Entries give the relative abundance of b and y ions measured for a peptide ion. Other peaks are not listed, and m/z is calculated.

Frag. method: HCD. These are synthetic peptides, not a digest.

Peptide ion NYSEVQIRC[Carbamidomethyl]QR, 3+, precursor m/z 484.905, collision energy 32
m/z 175.119 I 4 y(1) / m/z 232.108 I 1 y(3)²⁺
m/z 278.114 I 3 b(2) / m/z 303.178 I 1 y(2)
m/z 310.158 I 1 y(4)²⁺ / m/z 365.146 I 1 b(3)
m/z 366.700 I 3 y(5)²⁺ / m/z 430.730 I 9 y(6)²⁺
m/z 463.208 I 3 y(3) / m/z 480.264 I 23 y(7)²⁺
m/z 544.785 I 29 y(8)²⁺ / m/z 588.301 I 100 y(9)²⁺
m/z 619.309 I 1 y(4) / m/z 669.833 I 14 y(10)²⁺

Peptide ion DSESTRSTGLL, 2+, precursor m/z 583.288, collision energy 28
m/z 132.102 I 67 y(1) / m/z 203.066 I 23 b(2)
m/z 245.186 I 21 y(2) / m/z 302.207 I 4 y(3)
m/z 332.109 I 9 b(3) / m/z 382.164 I 1 b(7)²⁺
m/z 403.255 I 1 y(4) / m/z 419.141 I 4 b(4)
m/z 461.199 I 10 b(9)²⁺ / m/z 482.259 I 3 y(9)²⁺
m/z 490.287 I 2 y(5) / m/z 517.741 I 8 b(10)²⁺
m/z 525.775 I 2 y(10)²⁺ / m/z 646.388 I 13 y(6)
m/z 676.290 I 10 b(6) / m/z 747.436 I 25 y(7)
m/z 763.322 I 6 b(7) / m/z 834.468 I 77 y(8)
m/z 864.369 I 19 b(8) / m/z 921.391 I 100 b(9)
m/z 963.511 I 30 y(9) / m/z 1034.475 I 76 b(10)

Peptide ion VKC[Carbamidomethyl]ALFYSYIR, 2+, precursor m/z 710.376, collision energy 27
m/z 175.119 I 26 y(1) / m/z 228.171 I 100 b(2)
m/z 288.203 I 7 y(2) / m/z 451.266 I 9 y(3)
m/z 459.238 I 15 b(4) / m/z 538.298 I 30 y(4)
m/z 572.323 I 16 b(5) / m/z 701.362 I 44 y(5)
m/z 719.391 I 5 b(6) / m/z 848.430 I 61 y(6)
m/z 882.454 I 6 b(7) / m/z 961.514 I 43 y(7)
m/z 1032.551 I 34 y(8) / m/z 1192.582 I 16 y(9)

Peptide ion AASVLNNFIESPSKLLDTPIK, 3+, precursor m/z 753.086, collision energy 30
m/z 143.081 I 23 b(2) / m/z 147.113 I 7 y(1)
m/z 230.114 I 23 b(3) / m/z 260.197 I 6 y(2)
m/z 329.182 I 11 b(4) / m/z 357.250 I 13 y(3)
m/z 442.266 I 4 b(5) / m/z 458.297 I 31 y(4)
m/z 556.340 I 4 y(10)²⁺ / m/z 573.324 I 5 y(5)
m/z 599.856 I 9 y(11)²⁺ / m/z 664.377 I 10 y(12)²⁺
m/z 720.919 I 16 y(13)²⁺ / m/z 794.453 I 20 y(14)²⁺
m/z 799.492 I 4 y(7) / m/z 851.475 I 23 y(15)²⁺
m/z 900.481 I 7 b(17)²⁺ / m/z 908.496 I 84 y(16)²⁺
m/z 965.038 I 100 y(17)²⁺ / m/z 1014.572 I 18 y(18)²⁺
m/z 1058.088 I 45 y(19)²⁺ / m/z 1111.672 I 13 y(10)
m/z 1198.704 I 12 y(11) / m/z 1327.747 I 13 y(12)
m/z 1440.831 I 6 y(13)

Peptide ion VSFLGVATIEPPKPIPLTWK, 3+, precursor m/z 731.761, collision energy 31
m/z 147.113 I 10 y(1) / m/z 187.108 I 26 b(2)
m/z 333.192 I 20 y(2) / m/z 334.176 I 22 b(3)
m/z 434.240 I 12 y(3) / m/z 447.260 I 4 b(4)
m/z 491.808 I 2 y(8)²⁺ / m/z 504.282 I 7 b(5)
m/z 540.334 I 4 y(9)²⁺ / m/z 588.861 I 65 y(10)²⁺
m/z 603.350 I 3 b(6) / m/z 644.377 I 47 y(5)
m/z 653.382 I 8 y(11)²⁺ / m/z 709.924 I 4 y(12)²⁺
m/z 760.448 I 22 y(13)²⁺ / m/z 795.966 I 51 y(14)²⁺
m/z 845.501 I 15 y(15)²⁺ / m/z 854.513 I 20 y(7)
m/z 874.011 I 97 y(16)²⁺ / m/z 930.553 I 32 y(17)²⁺
m/z 931.045 I 28 b(18)²⁺ / m/z 982.608 I 4 y(8)
m/z 1004.088 I 13 y(18)²⁺ / m/z 1047.604 I 10 y(19)²⁺
m/z 1079.661 I 16 y(9) / m/z 1176.714 I 100 y(10)
m/z 1305.757 I 22 y(11) / m/z 1418.841 I 8 y(12)
m/z 1519.888 I 6 y(13) / m/z 1590.925 I 4 y(14)

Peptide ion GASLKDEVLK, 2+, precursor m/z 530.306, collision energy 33
m/z 129.066 I 11 b(2) / m/z 147.113 I 100 y(1)
m/z 216.098 I 24 b(3) / m/z 260.197 I 28 y(2)
m/z 488.308 I 7 y(4) / m/z 501.795 I 17 y(9)²⁺
m/z 572.304 I 11 b(6) / m/z 603.335 I 18 y(5)
m/z 701.346 I 27 b(7) / m/z 731.430 I 47 y(6)
m/z 800.415 I 43 b(8) / m/z 844.514 I 13 y(7)
m/z 913.499 I 23 b(9)

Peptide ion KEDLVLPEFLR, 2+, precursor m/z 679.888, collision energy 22
m/z 175.119 I 8 y(1) / m/z 258.145 I 10 b(2)
m/z 288.203 I 2 y(2) / m/z 373.172 I 21 b(3)
m/z 435.271 I 9 y(3) / m/z 486.256 I 18 b(4)
m/z 585.324 I 52 b(5) / m/z 615.840 I 2 y(10)²⁺
m/z 661.367 I 100 y(5) / m/z 698.408 I 64 b(6)
m/z 774.451 I 78 y(6) / m/z 873.519 I 34 y(7)
m/z 924.504 I 5 b(8) / m/z 986.603 I 20 y(8)
m/z 1071.572 I 3 b(9) / m/z 1101.630 I 33 y(9)
m/z 1184.656 I 4 b(10) / m/z 1230.673 I 32 y(10)